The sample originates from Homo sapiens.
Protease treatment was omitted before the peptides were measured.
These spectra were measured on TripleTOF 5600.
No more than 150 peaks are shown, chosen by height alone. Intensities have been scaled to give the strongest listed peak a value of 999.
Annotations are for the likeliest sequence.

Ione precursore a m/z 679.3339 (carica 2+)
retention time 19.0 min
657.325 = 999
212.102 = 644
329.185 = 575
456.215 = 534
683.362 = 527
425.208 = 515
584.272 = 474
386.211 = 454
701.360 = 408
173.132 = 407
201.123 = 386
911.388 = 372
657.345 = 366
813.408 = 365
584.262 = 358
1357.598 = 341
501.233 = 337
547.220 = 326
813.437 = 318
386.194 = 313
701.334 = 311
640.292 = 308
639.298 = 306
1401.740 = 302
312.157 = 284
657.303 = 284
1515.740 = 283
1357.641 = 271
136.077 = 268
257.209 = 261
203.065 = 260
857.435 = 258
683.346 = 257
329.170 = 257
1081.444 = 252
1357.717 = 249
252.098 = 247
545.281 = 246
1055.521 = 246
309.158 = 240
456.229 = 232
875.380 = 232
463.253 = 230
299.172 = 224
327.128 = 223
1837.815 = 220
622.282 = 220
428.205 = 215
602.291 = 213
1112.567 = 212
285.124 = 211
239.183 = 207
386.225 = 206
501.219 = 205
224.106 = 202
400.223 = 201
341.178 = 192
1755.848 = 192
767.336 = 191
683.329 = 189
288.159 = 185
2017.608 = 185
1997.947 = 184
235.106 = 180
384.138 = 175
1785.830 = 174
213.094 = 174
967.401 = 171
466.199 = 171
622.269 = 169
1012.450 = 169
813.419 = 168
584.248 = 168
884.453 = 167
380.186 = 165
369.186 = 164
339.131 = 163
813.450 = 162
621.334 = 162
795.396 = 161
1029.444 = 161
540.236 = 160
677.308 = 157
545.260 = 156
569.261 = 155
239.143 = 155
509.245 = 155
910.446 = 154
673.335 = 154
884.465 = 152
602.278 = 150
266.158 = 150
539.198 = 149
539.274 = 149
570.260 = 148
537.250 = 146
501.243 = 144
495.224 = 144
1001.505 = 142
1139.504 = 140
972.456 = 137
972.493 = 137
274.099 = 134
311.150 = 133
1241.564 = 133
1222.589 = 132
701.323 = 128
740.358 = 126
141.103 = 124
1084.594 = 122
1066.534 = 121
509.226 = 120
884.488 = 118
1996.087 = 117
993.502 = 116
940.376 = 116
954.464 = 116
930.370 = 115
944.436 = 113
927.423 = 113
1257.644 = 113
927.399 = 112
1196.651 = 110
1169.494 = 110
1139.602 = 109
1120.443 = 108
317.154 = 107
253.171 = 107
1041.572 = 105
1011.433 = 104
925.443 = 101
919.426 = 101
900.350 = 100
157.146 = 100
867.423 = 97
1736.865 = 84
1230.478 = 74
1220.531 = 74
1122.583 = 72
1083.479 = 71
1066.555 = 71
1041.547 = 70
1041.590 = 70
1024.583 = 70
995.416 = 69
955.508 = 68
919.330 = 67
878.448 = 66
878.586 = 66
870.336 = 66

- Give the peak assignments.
  657.325 y7; 329.185 y3; 456.215 b5-H2O; 584.272 b7-H2O; 386.211 y4; 173.132 a2; 201.123 b2; 813.408 y9; 501.233 y5; 701.334 b8; 640.292 y7-NH3; 639.298 y7-H2O; 312.157 y3-NH3; 857.435 b10; 299.172 int. AAGV; 683.329 b8-H2O; 288.159 b3; 884.453 y10; 369.186 y4-NH3; 795.396 y9-H2O; 545.260 b6; 602.278 b7; 972.456 b11; 1222.589 b14-H2O; 740.358 b9-H2O; 954.464 b11-H2O; 867.423 y10-NH3; 955.508 y11

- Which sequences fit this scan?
  SLSDAAGVGVDGPNV
Certainty: confident, 99%

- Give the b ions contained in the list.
  b2, b3, b6, b7, b8, b10 and b11.

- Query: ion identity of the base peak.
  The peak at m/z 657.325 comes from y7, that is, the last 7 residues (GVDGPNV), charge 1+.

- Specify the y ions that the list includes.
  y3, y4, y5, y7, y9, y10 and y11.

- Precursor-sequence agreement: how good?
  The mass error is +0.8 ppm, as the calculated m/z is 679.3333.